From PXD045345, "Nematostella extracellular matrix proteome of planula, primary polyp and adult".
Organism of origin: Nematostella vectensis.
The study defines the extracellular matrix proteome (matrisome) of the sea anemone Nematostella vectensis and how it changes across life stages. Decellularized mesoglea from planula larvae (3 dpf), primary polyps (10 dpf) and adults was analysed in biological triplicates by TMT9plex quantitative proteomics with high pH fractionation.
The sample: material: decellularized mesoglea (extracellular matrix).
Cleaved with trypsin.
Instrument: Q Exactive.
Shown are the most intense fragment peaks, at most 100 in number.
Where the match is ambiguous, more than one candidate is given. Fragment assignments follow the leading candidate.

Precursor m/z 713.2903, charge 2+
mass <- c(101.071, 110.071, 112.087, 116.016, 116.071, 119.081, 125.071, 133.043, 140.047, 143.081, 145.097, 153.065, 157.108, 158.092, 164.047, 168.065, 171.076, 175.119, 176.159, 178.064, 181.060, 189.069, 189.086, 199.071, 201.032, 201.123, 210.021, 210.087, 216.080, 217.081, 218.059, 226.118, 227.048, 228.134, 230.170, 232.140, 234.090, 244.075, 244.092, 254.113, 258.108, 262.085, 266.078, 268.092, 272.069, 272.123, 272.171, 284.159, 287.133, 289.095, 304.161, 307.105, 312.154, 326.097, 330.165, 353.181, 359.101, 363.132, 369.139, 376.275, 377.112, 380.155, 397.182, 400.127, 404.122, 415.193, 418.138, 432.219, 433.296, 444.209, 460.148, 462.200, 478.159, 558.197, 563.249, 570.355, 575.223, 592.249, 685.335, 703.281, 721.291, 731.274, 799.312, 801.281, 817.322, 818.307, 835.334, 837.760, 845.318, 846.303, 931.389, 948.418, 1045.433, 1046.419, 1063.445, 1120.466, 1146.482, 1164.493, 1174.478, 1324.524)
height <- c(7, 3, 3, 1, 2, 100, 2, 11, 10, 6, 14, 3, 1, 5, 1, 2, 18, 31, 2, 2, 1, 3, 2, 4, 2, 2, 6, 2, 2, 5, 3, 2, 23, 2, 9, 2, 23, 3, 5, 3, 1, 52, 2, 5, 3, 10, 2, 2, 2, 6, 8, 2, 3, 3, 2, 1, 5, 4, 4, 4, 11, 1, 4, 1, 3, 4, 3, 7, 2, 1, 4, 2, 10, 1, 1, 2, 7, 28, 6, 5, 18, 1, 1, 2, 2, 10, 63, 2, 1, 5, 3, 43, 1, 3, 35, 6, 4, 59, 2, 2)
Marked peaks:
175.119	y1
304.161	y2
432.219	y3
592.249	y4
721.291	y5
835.334	y6
948.418	y7
1063.445	y8
1164.493	y9
1324.524	y10
262.085	b2
363.132	b3
478.159	b4
157.108	y1-18
158.092	y1-17
287.133	y2-17
415.193	y3-17
575.223	y4-17
703.281	y5-18
817.322	y6-18
818.307	y6-17
931.389	y7-17
1045.433	y8-18
1046.419	y8-17
1146.482	y9-18
244.075	b2-18
460.148	b4-18
234.090	a2
189.086	internal TD-28
199.071	internal TD-18
217.081	internal TD
228.134	internal IN
244.092	internal NE
258.108	internal QE
289.095	internal C[+57.0215]Q
312.154	internal TDI-18
330.165	internal TDI
359.101	internal C[+57.0215]TD-18
377.112	internal C[+57.0215]TD
400.127	internal EC[+57.0215]Q-18
404.122	internal NEC[+57.0215]
418.138	internal EC[+57.0215]Q
444.209	internal TDIN
101.071	immonium Q
112.087	immonium R-17
133.043	immonium C(cam)
Sequence: TC[+57.0215]TDINEC[+57.0215]QER (99%)
Modifications: carbamidomethylation on C2 and carbamidomethylation on C8
Formula: C53H88N18O24S2
Monoisotopic mass: 1424.5660 Da
Mass error: +0.0 ppm
Bond coverage: 10 of 10
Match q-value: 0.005
Protein: Uncharacterized protein (NEMVEDRAFT_v1g212, A7SBZ1)
Position in protein: 525-535